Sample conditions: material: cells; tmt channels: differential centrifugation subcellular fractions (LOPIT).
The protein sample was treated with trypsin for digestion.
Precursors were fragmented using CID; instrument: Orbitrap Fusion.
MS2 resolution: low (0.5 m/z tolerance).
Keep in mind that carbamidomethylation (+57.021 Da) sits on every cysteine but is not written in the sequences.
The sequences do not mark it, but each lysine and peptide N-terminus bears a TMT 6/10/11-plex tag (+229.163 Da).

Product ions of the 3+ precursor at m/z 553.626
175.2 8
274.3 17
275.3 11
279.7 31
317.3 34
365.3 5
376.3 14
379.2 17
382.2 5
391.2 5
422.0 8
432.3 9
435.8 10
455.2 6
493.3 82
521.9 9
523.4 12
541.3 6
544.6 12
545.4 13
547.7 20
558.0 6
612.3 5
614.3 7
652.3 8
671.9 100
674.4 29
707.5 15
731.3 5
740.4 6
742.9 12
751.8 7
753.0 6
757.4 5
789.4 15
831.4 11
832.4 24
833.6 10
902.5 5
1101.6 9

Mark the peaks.
175.2 y1 +R | 317.3 y3 +AA | 432.3 y4 +D | 545.4 y5 +I | 674.4 y6 +E | 789.4 y7 +D | 902.5 y8 +L | 1101.6 y10 +AQ | 279.7 b3++ +RGD | 757.4 b5 +AQ | 379.2 b5++ | 435.8 b6++ +L | 493.3 b7++ +D | 558.0 b8++ +E | 614.3 b9++ +I | 671.9 b10++ +D | 707.5 b11++ +A | 742.9 b12++ +A | 541.3 b3-NH3 | 612.3 b4-NH3 | 740.4 b5-NH3 | 547.7 precursor-H2O+++

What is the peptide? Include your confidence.
RGDAQLDEIDAAR
Posterior probability: 99%

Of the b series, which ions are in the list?
b3, b5, b6, b7, b8, b9, b10, b11 and b12.

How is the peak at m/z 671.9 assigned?
The annotation at m/z 671.9 is b10++, which stands for the first 10 residues (RGDAQLDEID), charge 2+.